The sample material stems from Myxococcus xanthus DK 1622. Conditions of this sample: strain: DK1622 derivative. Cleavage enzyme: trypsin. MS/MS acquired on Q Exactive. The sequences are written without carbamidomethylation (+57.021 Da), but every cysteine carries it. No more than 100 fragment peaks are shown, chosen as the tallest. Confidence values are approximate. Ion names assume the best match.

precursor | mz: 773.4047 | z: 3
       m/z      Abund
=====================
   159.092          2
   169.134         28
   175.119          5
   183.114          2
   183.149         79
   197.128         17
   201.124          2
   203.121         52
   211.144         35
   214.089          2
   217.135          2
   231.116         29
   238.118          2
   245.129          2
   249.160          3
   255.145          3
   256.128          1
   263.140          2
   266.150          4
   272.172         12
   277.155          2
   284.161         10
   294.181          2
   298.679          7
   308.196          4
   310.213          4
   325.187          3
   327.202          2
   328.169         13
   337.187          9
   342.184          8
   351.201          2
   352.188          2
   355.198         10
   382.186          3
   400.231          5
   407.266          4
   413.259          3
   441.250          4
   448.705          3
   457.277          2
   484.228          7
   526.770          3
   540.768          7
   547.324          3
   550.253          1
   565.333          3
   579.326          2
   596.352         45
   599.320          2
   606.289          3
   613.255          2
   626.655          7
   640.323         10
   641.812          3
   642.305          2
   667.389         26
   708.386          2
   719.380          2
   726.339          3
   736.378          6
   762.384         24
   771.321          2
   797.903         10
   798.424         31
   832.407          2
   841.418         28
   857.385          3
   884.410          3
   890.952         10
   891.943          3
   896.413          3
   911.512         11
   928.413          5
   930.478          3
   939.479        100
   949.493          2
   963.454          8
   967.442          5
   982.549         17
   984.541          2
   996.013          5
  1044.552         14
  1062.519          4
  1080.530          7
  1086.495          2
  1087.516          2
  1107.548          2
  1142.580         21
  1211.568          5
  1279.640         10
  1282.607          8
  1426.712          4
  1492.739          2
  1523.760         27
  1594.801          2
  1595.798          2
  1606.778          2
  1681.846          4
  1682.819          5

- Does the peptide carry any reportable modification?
  None to report.

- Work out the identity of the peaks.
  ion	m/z
y1 +R	175.119
y2 +P	272.172
y3 +Q	400.231
y5 +PV	596.352
y5²⁺	298.679
y6 +A	667.389
y7 +M	798.424
y8 +L	911.512
y9 +A	982.549
y10 +C	1142.580
y11 +H	1279.640
y11²⁺	640.323
y12 +F	1426.712
y13 +P	1523.760
y13²⁺	762.384
y14 +A	1594.801
y14²⁺	797.903
y15²⁺ +S	841.418
y16²⁺ +V	890.952
y17²⁺ +P	939.479
y18²⁺ +L	996.013
y19²⁺ +P	1044.552
b2 +VM	231.116
b3 +P	328.169
b4 +L	441.250
y2-NH3	255.145
y5-NH3	579.326
y15-H2O²⁺	832.407
y17-H2O²⁺	930.478
a2	203.121
a4	413.259
int PV-CO	169.134
int PL-CO	183.149
int PV	197.128
int PL	211.144
int PF-CO	217.135
int SAP-H2O	238.118
int PF	245.129
int SAP	256.128
int PVS-H2O	266.150
int PVS	284.161
int PLP	308.196
int LPV	310.213
int PVQ	325.187
int MPL	342.184
int PVSA	355.198
int PFH	382.186
int PLPV	407.266
int PLPVSA	565.333
int PVSAPF	599.320
int PFHCA	613.255
int PFHCAL	726.339
y14 isotope	1595.798

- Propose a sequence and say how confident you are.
  1. VMPLPVSAPFHCALMAPVQPR (prob. 99%)

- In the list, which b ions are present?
  b2, b3 and b4.